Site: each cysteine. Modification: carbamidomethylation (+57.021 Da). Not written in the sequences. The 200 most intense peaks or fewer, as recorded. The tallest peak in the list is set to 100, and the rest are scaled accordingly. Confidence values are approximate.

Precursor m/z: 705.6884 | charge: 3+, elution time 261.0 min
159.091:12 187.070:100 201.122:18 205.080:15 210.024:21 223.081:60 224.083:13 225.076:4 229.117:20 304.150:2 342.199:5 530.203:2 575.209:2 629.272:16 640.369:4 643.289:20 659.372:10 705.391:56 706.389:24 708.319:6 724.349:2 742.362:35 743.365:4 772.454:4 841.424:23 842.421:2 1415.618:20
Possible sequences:
  VDGEDLLVMAENEILAVVEG, probability 90%
Molecular formula: C91H151N21O34S
Intensity explained: 52%
Cleavages seen: 6 of 19
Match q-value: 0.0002
Protein: Co-chaperonin GroES (groES, Q88N56)
Location: 78-97
Stretches of unproven order: V1-L6, M9-E13, I14-V17, E19-G20
Annotation:
ion	m/z
y2	205.080
y3	304.150
b6	629.272
b7	742.362
b8	841.424
b13	1415.618
y2-H2O	187.070
b7-H2O	724.349
int(DL-CO)	201.122
int(DL)	229.117
int(DLL)	342.199
b7 isotope	743.365
b8 isotope	842.421

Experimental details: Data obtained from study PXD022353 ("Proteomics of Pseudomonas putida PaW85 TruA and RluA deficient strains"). Organism(s): Pseudomonas putida KT2440. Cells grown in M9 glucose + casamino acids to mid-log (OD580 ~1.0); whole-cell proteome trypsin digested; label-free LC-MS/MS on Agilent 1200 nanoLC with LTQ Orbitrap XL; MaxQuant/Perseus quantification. Conditions of this sample: strain: PaW85 (KT2440 isogenic); material: whole cells; genotype: wild type; medium: M9 glucose + casamino acids; time: mid-log phase. The digest was prepared with trypsin. Recorded on LTQ Orbitrap XL.